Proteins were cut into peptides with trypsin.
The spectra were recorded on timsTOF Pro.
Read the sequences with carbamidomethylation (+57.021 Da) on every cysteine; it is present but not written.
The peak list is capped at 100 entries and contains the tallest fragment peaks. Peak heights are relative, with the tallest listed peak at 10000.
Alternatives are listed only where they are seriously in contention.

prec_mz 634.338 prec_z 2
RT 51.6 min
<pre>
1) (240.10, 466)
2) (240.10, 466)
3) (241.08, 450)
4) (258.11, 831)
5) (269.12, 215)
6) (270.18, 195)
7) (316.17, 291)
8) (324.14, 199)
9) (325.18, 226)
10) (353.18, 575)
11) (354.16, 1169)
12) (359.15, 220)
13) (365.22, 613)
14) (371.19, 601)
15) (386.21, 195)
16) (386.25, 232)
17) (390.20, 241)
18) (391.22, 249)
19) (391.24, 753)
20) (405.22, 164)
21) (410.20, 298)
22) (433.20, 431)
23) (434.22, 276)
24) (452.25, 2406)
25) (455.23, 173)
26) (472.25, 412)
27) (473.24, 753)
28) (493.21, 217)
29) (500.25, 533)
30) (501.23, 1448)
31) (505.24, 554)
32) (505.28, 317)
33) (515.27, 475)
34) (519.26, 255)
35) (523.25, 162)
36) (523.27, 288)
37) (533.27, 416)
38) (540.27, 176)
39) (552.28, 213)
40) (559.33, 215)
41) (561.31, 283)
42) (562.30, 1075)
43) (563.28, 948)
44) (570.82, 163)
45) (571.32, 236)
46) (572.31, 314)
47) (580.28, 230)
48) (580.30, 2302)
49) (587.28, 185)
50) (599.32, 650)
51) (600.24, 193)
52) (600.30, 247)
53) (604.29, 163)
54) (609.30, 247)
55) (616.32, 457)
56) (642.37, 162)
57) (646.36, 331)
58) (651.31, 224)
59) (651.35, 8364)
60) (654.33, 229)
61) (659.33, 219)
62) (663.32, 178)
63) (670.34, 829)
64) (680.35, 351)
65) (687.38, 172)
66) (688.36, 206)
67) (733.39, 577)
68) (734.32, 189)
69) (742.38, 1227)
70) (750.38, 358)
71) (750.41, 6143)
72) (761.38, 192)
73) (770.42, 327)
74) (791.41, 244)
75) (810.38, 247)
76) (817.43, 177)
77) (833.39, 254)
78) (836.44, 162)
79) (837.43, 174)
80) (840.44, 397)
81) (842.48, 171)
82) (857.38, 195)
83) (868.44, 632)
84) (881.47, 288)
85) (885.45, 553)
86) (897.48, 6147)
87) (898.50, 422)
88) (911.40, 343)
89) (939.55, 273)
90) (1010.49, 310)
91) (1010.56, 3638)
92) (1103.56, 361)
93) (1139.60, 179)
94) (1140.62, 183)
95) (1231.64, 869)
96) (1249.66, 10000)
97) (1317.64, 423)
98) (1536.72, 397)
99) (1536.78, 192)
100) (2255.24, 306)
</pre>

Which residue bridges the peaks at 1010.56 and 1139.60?
The difference is 129.04, which corresponds to glutamate (E), residue mass 129.04.

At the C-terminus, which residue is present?
Lysine, i.e. K.

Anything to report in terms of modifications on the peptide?
No modifications to list.

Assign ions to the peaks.
y3 +FAK (365.22), y4 +S (452.25), y5 +Q (580.30), y6 +A (651.35), y7 +V (750.41), y8 +F (897.48), y9 +L (1010.56), y10 +E (1139.60), b2 +QE (258.11), b3 +L (371.19), b6 +FVA (688.36), y5-H2O (562.30), y5-NH3 (563.28), y7-NH3 (733.39), y10-H2O^2+ (561.31), b2-H2O (240.10), b2-NH3 (241.08), b3-H2O (353.18), b3-NH3 (354.16), b4-H2O (500.25), b4-NH3 (501.23), b5-H2O (599.32), b5-NH3 (600.30), b6-H2O (670.34), b8-H2O (885.45), b10-H2O (1103.56), internal ELF (390.20)

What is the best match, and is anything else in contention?
1. QELFVAQSFAK (prob. 0.99)

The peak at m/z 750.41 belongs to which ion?
m/z 750.41 is y7: the last 7 residues (VAQSFAK), charge 1+.